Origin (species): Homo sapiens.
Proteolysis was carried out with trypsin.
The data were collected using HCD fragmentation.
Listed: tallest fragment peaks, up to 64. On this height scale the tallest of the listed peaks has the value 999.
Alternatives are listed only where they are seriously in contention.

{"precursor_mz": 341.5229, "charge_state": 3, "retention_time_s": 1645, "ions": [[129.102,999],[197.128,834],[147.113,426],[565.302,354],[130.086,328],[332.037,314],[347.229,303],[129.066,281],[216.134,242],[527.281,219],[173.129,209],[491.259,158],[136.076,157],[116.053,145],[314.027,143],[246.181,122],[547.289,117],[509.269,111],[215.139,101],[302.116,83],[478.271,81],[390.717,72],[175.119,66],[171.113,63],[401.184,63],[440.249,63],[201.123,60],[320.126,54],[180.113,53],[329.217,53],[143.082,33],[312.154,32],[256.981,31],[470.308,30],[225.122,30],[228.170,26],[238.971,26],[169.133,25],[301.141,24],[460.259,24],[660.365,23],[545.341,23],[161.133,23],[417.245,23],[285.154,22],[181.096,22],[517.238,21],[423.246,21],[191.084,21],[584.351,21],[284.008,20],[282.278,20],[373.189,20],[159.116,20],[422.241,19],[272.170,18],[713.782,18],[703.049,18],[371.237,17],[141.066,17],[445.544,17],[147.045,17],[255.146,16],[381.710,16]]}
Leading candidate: EISKSMTVK
Assignment confidence: 99%
Mods: none | Chemical formula: C43H79N11O15S | Explained intensity: 50% | Backbone bonds with an ion: 6 of 8 | Organism: Homo sapiens | Order not fixed by the main ion series: E1-I2, S3-K4
Peak identities: 129.10 (y1-H2O), 130.09 (y1-NH3), 147.11 (y1), 215.14 (a2), 225.12 (b2-H2O), 228.17 (y2-H2O), 246.18 (y2), 302.12 (int SMT-H2O), 312.15 (b3-H2O), 320.13 (int SMT), 329.22 (y3-H2O), 347.23 (y3), 381.71 (y7-H2O(2+)), 390.72 (y7(2+)), 440.25 (b4-H2O), 460.26 (y4-H2O), 478.27 (y4), 527.28 (b5-H2O), 547.29 (y5-H2O), 565.30 (y5)